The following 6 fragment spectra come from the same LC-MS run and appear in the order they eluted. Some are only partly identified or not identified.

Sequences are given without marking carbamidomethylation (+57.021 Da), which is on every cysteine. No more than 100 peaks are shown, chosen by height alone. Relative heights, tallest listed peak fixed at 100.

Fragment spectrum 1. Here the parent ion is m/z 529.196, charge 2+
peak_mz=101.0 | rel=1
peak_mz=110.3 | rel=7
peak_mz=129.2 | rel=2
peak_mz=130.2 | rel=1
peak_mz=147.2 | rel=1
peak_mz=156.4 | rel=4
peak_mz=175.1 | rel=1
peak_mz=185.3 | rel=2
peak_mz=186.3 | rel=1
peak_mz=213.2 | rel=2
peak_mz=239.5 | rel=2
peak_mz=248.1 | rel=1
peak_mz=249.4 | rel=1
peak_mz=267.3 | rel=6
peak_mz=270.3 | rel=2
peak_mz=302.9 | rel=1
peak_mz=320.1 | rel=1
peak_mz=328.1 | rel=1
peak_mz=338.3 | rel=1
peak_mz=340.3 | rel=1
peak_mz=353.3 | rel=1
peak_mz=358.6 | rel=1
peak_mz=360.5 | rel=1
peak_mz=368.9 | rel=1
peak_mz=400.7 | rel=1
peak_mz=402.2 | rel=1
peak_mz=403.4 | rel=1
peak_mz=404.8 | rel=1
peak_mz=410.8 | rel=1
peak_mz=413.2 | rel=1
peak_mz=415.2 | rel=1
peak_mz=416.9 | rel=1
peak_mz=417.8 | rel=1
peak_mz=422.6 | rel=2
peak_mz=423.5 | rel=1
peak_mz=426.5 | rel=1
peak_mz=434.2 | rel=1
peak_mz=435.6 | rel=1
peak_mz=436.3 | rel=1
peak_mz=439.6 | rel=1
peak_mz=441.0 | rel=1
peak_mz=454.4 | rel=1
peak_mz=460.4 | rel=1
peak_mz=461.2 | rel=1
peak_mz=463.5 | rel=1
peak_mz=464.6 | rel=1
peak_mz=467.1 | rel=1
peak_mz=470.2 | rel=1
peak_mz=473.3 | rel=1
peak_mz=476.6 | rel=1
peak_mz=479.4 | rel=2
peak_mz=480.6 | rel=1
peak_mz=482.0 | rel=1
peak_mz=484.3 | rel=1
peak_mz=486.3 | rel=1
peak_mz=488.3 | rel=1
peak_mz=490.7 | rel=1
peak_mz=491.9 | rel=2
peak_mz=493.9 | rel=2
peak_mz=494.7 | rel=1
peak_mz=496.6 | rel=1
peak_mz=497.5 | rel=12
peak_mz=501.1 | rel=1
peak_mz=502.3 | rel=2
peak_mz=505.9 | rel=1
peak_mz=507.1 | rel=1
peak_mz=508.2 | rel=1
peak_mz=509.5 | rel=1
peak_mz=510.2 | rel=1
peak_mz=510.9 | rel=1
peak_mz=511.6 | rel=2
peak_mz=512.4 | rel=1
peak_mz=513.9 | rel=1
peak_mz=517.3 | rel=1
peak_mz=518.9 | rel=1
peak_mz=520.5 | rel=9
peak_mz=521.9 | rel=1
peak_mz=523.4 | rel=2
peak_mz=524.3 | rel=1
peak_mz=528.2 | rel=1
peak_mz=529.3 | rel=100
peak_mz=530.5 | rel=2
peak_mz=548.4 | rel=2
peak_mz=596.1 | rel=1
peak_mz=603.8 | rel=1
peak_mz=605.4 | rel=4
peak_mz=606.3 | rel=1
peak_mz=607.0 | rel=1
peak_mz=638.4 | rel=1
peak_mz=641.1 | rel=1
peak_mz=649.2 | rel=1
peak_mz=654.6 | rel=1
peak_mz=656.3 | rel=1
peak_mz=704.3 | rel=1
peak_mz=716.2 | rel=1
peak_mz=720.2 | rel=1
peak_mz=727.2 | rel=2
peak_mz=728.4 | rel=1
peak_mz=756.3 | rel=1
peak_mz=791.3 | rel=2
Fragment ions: y1 (156.4) | y2 (213.2) | b2 (267.3) | y3 (270.3) | b3 (338.3) | b5 (510.2) | precursor-H2O²⁺ (520.5) | y5 (548.4) | y7 (720.2)
Likeliest peptide: HEAGDMM[+15.9949]GGH (75%); else HEAGDM[+15.9949]MGGH (20%)
The fragments leave the site open.
Organism: Mus musculus

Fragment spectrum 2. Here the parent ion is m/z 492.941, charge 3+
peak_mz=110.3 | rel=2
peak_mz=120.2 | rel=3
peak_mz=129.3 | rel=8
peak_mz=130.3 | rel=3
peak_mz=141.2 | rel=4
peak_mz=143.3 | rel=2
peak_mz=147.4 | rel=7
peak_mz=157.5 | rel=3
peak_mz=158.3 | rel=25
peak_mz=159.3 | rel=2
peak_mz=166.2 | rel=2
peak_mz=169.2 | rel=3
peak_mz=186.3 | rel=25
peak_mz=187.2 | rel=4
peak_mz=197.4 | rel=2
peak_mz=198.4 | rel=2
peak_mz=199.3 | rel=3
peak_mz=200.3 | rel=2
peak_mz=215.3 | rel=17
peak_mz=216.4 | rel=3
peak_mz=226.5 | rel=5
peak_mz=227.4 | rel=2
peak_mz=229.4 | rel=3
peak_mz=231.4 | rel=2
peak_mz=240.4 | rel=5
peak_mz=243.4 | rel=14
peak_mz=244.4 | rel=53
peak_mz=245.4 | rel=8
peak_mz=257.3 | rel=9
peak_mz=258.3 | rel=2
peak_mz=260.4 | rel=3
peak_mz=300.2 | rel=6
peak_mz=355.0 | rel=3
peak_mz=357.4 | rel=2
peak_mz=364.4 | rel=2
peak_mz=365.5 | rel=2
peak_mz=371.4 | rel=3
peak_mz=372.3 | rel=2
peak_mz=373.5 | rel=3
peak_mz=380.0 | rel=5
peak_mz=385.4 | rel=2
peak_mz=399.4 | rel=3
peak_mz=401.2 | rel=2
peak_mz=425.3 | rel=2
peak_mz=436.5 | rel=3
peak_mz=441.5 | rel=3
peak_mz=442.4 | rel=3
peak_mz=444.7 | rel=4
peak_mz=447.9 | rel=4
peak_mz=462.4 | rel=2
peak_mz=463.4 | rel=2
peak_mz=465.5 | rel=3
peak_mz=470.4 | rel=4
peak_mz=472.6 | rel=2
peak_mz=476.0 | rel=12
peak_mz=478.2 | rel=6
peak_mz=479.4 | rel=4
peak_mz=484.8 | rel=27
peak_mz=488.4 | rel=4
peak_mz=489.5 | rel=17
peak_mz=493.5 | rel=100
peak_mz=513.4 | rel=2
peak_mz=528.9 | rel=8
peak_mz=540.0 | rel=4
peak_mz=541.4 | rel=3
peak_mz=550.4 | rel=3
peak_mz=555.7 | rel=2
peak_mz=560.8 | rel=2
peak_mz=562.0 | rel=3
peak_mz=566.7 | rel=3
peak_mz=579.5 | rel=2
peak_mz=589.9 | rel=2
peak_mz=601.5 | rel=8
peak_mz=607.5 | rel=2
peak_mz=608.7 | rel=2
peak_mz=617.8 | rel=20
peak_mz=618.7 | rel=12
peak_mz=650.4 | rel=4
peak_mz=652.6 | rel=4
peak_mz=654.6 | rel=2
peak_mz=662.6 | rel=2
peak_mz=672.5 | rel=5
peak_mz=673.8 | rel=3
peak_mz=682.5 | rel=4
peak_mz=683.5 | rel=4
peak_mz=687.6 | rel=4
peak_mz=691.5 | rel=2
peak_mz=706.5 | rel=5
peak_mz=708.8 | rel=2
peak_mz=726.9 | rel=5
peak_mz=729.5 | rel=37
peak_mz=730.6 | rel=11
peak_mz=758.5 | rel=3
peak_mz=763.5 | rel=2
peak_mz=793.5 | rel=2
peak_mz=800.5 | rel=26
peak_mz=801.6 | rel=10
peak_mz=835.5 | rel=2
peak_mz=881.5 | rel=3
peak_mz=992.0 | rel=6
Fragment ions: y1-H2O (129.3) | y1 (147.4) | a2 (215.3) | b2 (243.4) | y2 (260.4) | y4 (488.4) | b5-H2O (601.5) | y10²⁺ or y5 (617.8) | b6-H2O (729.5)
Likeliest peptide: Q[+0.9840]LNYVQLEIDIK (25%); else QLNYVQLEIDIK picked at isotope +1 (15%); else GKGGVWRVVYMPK (5%)

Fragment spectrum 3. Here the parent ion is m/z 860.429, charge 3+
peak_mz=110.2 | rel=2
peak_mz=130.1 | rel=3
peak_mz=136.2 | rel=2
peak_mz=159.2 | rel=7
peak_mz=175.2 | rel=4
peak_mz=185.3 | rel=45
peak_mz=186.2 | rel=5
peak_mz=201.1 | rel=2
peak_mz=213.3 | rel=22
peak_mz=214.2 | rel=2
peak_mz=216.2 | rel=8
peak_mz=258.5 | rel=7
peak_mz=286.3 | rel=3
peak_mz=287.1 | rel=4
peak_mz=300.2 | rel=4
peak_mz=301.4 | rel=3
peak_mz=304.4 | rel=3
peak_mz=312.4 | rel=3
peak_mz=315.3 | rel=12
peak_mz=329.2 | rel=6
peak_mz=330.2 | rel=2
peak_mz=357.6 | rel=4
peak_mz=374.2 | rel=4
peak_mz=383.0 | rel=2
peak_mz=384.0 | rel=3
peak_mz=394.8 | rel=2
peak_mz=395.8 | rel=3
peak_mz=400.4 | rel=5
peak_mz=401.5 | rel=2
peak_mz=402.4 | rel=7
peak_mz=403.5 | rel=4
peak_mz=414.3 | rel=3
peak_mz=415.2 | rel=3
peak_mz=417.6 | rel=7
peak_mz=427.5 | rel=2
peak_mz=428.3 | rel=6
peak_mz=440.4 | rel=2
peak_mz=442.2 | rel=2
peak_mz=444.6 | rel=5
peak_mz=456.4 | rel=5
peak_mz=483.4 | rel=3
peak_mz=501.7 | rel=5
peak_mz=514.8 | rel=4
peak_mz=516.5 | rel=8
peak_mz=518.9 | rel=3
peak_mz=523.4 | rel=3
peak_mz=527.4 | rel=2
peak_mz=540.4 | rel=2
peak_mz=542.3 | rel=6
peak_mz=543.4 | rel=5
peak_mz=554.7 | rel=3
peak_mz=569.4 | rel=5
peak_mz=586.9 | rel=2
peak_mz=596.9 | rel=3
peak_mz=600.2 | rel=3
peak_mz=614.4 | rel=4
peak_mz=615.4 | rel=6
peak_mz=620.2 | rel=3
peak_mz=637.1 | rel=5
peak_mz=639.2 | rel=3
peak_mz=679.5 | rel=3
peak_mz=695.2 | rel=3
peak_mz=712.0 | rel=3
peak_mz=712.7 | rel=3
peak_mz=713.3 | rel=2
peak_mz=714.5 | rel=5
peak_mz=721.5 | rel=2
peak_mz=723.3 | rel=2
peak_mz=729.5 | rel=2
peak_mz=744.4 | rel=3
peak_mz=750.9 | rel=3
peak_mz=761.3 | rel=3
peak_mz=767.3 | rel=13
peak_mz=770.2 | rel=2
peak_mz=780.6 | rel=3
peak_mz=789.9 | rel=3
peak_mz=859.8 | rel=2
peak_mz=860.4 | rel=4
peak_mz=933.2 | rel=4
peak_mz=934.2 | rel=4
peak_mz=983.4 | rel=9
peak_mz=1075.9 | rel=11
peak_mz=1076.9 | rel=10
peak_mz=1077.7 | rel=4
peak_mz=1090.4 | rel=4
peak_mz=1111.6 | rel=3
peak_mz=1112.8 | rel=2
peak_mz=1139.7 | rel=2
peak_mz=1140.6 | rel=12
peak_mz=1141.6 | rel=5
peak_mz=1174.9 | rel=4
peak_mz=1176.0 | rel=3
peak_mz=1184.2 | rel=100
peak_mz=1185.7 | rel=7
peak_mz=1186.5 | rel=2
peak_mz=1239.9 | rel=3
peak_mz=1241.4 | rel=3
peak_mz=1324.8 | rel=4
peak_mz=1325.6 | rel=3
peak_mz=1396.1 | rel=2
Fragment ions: imm H (110.2) | imm Y (136.2) | imm W (159.2) | y1 (175.2) | a2 (185.3) | b2 (213.3) | b3 (300.2) | y2 (304.4) | b5 (428.3) | y4 (516.5) | b6 (614.4) | y5 (679.5) | y13²⁺ (767.3) | y17²⁺ (983.4) | y20²⁺ (1140.6) | y21²⁺ (1184.2)
Likeliest peptide: VLSGAWVGFEHAGFQ[+0.9840]GQQYVLER (40%); else VLSGAWVGFEHAGFQGQ[+0.9840]QYVLER (30%); else VLSGAWVGFEHAGFQGQQ[+0.9840]YVLER (25%)
The fragments leave the site open.
Organism: Mus musculus

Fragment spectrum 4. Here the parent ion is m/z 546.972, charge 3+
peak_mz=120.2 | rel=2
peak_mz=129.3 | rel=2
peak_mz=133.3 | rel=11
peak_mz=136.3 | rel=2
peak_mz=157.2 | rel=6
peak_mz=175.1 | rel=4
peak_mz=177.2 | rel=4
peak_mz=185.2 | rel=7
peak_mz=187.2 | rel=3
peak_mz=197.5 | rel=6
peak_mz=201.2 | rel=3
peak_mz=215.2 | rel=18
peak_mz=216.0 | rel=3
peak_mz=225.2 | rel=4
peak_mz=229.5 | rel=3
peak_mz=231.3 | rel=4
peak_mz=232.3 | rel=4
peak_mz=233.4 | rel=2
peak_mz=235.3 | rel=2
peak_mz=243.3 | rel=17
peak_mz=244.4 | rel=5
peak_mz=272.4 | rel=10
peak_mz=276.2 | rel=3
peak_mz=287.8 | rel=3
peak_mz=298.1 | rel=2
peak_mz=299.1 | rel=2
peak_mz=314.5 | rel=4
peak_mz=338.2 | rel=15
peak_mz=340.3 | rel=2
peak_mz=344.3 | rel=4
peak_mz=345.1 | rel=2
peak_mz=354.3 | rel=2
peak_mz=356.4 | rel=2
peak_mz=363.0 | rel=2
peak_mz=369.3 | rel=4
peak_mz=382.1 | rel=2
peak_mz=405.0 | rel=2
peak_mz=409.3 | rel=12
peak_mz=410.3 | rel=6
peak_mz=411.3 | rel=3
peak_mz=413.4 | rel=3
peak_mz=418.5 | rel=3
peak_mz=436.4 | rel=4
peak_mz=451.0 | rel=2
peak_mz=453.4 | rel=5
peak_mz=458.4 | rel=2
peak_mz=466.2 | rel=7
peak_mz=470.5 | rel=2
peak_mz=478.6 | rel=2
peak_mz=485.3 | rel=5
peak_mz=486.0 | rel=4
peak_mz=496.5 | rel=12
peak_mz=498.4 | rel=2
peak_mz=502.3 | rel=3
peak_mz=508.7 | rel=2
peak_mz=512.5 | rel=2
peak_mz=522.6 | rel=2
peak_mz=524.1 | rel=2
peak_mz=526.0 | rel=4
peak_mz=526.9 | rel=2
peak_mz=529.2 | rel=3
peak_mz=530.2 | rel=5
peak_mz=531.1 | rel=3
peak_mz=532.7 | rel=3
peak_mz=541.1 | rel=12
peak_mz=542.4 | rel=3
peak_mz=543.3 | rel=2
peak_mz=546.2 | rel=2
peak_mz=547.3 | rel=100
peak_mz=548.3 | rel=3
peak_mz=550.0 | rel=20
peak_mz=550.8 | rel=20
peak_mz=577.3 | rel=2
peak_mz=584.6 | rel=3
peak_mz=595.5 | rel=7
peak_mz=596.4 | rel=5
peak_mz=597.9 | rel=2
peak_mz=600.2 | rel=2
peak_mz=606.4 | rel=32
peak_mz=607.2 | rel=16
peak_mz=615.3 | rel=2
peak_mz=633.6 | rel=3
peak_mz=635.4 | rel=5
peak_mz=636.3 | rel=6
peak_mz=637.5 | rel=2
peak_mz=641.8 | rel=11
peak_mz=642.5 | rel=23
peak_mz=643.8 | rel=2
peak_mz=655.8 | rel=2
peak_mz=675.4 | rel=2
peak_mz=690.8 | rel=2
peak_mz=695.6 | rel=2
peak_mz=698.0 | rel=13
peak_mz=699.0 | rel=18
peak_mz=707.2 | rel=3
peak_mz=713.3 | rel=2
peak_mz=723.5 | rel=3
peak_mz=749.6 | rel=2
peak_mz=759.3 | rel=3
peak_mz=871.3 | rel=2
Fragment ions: imm F (120.2) | y1-H2O (157.2) | y1 (175.1) | a2 (215.2) | b2 (243.3) | y2 (272.4) | b3 (356.4) | y3 (409.3) | y4 (496.5) | a5 (512.5) | y9²⁺ (550.0) | y5 (595.5) | y10²⁺ (606.4) | y11²⁺ (641.8) | y6 (723.5)
Likeliest peptide: ELLALEVFQVSHPR picked at isotope +1 (90%)
Organism: Mus musculus; Residues the ladder does not order: E1-L2, E6-F8

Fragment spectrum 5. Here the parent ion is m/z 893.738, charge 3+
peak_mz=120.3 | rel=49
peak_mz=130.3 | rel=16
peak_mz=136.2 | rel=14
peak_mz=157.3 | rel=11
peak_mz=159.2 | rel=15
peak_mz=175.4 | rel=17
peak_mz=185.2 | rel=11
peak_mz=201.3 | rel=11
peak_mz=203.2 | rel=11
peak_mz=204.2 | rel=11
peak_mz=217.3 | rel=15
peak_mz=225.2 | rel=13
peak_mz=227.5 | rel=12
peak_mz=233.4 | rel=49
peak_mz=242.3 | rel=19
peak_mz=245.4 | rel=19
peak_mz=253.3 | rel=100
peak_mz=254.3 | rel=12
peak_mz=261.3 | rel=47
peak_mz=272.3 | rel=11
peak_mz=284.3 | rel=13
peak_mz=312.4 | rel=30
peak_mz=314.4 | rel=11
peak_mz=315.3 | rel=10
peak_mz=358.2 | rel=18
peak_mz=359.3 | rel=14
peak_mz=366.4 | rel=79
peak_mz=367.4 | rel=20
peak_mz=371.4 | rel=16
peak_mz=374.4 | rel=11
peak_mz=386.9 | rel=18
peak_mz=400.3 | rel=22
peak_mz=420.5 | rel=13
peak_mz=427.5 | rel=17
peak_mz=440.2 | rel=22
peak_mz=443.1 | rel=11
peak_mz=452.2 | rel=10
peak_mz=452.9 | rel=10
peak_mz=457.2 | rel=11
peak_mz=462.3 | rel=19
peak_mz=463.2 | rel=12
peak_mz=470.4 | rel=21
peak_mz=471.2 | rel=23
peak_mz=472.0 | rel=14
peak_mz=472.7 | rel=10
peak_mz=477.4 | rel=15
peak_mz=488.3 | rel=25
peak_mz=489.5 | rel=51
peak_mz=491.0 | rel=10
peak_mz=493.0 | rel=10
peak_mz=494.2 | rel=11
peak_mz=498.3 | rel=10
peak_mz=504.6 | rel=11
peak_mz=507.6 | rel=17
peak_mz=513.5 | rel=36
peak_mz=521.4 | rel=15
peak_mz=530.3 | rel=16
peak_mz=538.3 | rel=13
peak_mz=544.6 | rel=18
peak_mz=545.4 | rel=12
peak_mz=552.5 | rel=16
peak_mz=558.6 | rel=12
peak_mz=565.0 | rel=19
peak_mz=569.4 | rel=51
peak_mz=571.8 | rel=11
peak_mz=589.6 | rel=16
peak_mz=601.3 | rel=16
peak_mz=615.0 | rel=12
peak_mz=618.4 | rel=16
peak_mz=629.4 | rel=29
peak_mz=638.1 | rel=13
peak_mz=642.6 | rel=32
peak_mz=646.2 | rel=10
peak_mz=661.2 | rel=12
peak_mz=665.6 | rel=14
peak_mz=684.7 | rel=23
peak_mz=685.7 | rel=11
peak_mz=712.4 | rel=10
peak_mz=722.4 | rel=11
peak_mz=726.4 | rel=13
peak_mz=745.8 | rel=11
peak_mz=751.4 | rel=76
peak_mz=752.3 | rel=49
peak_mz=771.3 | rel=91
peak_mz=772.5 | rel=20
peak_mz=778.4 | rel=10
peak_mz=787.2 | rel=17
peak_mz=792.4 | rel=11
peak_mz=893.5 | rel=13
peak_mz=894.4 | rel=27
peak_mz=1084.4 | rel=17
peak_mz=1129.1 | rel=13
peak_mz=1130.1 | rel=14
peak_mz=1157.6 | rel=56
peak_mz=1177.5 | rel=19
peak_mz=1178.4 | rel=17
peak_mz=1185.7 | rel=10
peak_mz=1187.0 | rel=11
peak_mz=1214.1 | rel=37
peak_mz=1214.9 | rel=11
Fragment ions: imm F (120.3) | imm Y (136.2) | y1 (175.4) | a2 (225.2) | b2 (253.3) | y2 (312.4) | b3 (366.4) | b3 13C (367.4) | y3 (440.2) | b4 (513.5) | y4-NH3 (552.5) | y4 (569.4) | b10²⁺ (589.6) | b11²⁺ (638.1) | b5 (642.6) | y12²⁺ (751.4) | y6 or b6 (771.3) | y13²⁺ (787.2)
Likeliest peptide: DHLFEESTFAPYIDELSDEQHR picked at isotope +1 (55%)

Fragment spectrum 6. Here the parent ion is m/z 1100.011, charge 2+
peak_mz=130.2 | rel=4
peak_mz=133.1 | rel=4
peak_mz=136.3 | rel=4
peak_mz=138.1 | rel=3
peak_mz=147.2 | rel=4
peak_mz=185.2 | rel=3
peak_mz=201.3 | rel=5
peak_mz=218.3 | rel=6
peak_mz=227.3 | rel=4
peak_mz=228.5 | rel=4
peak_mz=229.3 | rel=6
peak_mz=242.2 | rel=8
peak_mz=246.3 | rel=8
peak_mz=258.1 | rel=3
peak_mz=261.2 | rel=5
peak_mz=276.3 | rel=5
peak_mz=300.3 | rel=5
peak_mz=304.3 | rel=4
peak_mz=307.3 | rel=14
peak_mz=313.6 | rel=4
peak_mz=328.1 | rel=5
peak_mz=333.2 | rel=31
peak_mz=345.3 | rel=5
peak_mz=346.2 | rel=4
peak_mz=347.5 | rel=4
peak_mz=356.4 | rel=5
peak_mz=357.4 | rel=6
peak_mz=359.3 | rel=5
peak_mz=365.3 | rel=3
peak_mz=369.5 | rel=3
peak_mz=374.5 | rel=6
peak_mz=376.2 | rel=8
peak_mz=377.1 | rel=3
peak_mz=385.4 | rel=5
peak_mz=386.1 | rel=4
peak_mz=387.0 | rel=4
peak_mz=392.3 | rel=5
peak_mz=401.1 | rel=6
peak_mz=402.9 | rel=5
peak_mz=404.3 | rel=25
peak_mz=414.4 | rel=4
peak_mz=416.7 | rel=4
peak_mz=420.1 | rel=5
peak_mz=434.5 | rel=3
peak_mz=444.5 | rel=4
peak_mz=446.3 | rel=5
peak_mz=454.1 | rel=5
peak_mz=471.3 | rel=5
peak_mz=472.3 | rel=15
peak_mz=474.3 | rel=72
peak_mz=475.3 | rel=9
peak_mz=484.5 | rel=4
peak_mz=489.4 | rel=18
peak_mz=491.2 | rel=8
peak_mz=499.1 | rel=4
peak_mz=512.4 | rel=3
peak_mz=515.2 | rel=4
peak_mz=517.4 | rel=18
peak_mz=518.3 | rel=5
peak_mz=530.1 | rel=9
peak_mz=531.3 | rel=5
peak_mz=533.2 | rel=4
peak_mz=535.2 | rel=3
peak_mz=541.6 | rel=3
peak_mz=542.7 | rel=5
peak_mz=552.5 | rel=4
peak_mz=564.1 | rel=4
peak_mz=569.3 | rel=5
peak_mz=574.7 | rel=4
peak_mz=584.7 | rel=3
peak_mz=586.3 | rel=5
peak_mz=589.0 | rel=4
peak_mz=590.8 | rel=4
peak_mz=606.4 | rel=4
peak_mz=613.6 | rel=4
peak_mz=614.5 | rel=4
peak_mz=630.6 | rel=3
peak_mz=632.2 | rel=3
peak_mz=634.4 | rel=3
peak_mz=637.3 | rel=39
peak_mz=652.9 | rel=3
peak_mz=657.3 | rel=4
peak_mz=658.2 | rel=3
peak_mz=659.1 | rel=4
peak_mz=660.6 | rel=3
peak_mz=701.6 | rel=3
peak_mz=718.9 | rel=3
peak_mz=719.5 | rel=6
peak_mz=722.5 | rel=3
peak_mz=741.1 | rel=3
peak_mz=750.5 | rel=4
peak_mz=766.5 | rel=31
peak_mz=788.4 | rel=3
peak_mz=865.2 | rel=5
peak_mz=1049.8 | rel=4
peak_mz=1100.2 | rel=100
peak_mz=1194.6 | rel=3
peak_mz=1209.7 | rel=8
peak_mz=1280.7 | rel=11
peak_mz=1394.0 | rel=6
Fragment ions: y1-NH3 (130.2) | imm Y (136.3) | y1 (147.2) | b2 (218.3) | y2-NH3 (229.3) | y2 (246.3) | b3 (333.2) | y3-H2O (359.3) | a4 (376.2) | b4-H2O (386.1) | b4 (404.3) | y4 (474.3) | y4 13C (475.3) | a5 (489.4) | b5 (517.4) | b5 13C (518.3) | y5 (637.3) | b7 (719.5) | y6 (766.5) | b8-H2O (788.4) | y9 (1049.8) | y10 (1209.7) | y11 (1280.7) | y12 (1394.0)
Likeliest peptide: GCDALN[+0.9840]SSLACLAVEYPMVK (98%)
Organism: Mus musculus; Residues the ladder does not order: G1-C2, N6-S7, L12-V14, P17-M18

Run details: Organism(s): Mus musculus. The study profiles the retinal proteome of three inherited retinal degeneration mouse models (rd10, RhoP23H/WT and Rpe65 knockout) against age- and sex-matched wild-type mice to find shared disease pathways and drug targets in retinitis pigmentosa. Cohorts were raised at two institutions and measured in three facilities with data-dependent or data-independent acquisition. The runs here are P23H heterozygous retinas from one data-dependent acquisition cohort. Experimental condition: material: retina; genotype: RhoP23H/WT heterozygous; health: retinitis pigmentosa model (autosomal dominant). Digestion: trypsin. MS2 spectra: HCD, acquired on Orbitrap Fusion Lumos. Low-resolution MS/MS; allow 0.5 m/z on fragment masses.